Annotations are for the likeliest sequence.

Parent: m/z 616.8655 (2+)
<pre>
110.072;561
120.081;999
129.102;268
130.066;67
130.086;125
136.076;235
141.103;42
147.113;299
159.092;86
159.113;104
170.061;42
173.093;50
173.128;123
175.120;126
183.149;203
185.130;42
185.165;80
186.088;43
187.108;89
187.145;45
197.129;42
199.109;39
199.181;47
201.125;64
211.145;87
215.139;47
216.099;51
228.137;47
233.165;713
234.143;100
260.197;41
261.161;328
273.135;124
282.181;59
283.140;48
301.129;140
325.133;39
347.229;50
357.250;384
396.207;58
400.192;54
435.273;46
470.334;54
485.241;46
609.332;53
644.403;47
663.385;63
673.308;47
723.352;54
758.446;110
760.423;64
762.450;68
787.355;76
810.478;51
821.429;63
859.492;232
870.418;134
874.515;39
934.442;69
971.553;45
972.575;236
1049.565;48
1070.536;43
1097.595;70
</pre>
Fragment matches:
120.081 → immonium F
233.165 → a2
357.250 → y3
261.161 → b2
147.113 → y1
129.102 → y1-18
972.575 → y9
859.492 → y8
183.149 → internal LP-28
130.086 → y1-17
173.128 → internal SL-28
758.446 → y7
211.145 → internal LP
201.125 → internal SL
470.334 → y4
216.099 → internal TN
644.403 → y6
215.139 → internal LT
187.145 → internal LT-28
197.129 → internal LT-18
260.197 → y2
Peptide: FLLTNSSLPIK
Certainty: secure
PTMs: none | Elemental formula: C58H97N13O16 | Calculated mass: 1231.7176 Da | Cleavages seen: 8 of 10

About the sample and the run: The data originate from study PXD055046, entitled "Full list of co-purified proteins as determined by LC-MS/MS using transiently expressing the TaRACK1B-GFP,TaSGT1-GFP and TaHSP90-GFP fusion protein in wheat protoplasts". The biological source of the sample is Triticum aestivum. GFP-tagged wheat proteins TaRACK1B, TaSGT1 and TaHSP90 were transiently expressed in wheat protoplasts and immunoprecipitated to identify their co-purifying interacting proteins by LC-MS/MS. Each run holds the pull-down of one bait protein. Protein cleavage by trypsin. Which fragmentation method? HCD.